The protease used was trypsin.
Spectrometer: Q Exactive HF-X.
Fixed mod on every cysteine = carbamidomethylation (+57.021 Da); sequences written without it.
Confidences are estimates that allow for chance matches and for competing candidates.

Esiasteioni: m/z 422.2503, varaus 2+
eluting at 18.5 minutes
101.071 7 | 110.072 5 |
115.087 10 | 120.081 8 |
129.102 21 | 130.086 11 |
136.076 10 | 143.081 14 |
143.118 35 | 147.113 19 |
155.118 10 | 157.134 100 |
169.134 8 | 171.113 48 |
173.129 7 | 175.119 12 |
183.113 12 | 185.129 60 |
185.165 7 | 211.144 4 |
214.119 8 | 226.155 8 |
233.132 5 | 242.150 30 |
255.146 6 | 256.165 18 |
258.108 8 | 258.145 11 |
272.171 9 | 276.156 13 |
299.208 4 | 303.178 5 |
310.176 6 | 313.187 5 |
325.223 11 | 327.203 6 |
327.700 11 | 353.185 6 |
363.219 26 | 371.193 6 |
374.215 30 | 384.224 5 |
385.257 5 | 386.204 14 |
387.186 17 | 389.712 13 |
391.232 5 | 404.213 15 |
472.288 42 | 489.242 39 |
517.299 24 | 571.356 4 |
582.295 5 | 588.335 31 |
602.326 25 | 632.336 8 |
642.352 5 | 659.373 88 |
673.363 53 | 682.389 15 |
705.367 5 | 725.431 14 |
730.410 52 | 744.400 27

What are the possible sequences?
LAAALQEK
Estimated confidence: secure

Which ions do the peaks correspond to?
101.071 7 imm. Q | 110.072 5 ? |
115.087 10 AA-CO internal | 120.081 8 ? |
129.102 21 y1-H2O | 130.086 11 y1-NH3 |
136.076 10 ? | 143.081 14 AA internal |
143.118 35 ? | 147.113 19 y1 |
155.118 10 ? | 157.134 100 a2 |
169.134 8 ? | 171.113 48 ? |
173.129 7 ? | 175.119 12 ? |
183.113 12 ? | 185.129 60 b2 |
185.165 7 ? | 211.144 4 ? |
214.119 8 AAA internal | 226.155 8 ? |
233.132 5 ? | 242.150 30 ? |
255.146 6 ? | 256.165 18 b3 |
258.108 8 QE internal | 258.145 11 y2-H2O |
272.171 9 ? | 276.156 13 y2 |
299.208 4 a4 | 303.178 5 ? |
310.176 6 ? | 313.187 5 ALQ internal |
325.223 11 ? | 327.203 6 b4 |
327.700 11 ? | 353.185 6 LQE-H2O internal |
363.219 26 ? | 371.193 6 LQE internal |
374.215 30 ? | 384.224 5 AALQ internal |
385.257 5 ? | 386.204 14 y3-H2O |
387.186 17 y3-NH3 | 389.712 13 ? |
391.232 5 ? | 404.213 15 y3 |
472.288 42 ? | 489.242 39 ? |
517.299 24 y4 | 571.356 4 ? |
582.295 5 ? | 588.335 31 y5 |
602.326 25 ? | 632.336 8 ? |
642.352 5 y6-NH3 | 659.373 88 y6 |
673.363 53 ? | 682.389 15 ? |
705.367 5 ? | 725.431 14 ? |
730.410 52 y7 | 744.400 27 ?
Another precursor seems to contribute: VAALDAAGR/2 at m/z 422.24, with 171.113 [b2]; 175.119 [y1]; 242.150 [b3]; 303.178 [y3]; 374.215 [y4]; 489.242 [y5]; 602.326 [y6]; 673.363 [y7]; 744.400 [y8]